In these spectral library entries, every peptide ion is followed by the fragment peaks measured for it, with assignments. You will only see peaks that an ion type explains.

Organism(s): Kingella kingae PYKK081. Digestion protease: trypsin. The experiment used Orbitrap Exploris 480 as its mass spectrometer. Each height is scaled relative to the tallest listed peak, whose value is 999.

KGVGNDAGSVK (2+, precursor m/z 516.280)
129.102|594 y(1)-H2O
130.086|391 y(1)-NH3
147.113|434 y(1)
169.097|341 b(2)-NH3
186.124|488 b(2)
244.129|179 internal GSV
390.235|176 y(4)
461.272|300 y(5)
747.363|513 y(8)
846.437|170 y(9)
903.454|999 y(10)
P(correct): 0.99

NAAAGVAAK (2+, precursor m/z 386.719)
129.103|342 y(1)-H2O
147.113|309 y(1)
158.093|999 a(2)
186.088|455 b(2)
240.098|163 b(3)-NH3
289.190|227 y(3)
445.277|359 y(5)
516.315|437 y(6)
587.350|591 y(7)
P(correct): 0.99

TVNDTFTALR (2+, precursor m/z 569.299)
173.129|999 a(2)
175.120|86 y(1)
201.124|166 b(2)
230.079|37 internal ND
271.175|18 y(2)-NH3
315.166|20 b(3)
359.242|32 y(3)
460.287|89 y(4)
607.358|144 y(5)
708.404|311 y(6)
805.430|25 y(7)-H2O
823.439|173 y(7)
919.456|38 y(8)-H2O
920.444|121 y(8)-NH3
937.474|908 y(8)
P(correct): 0.99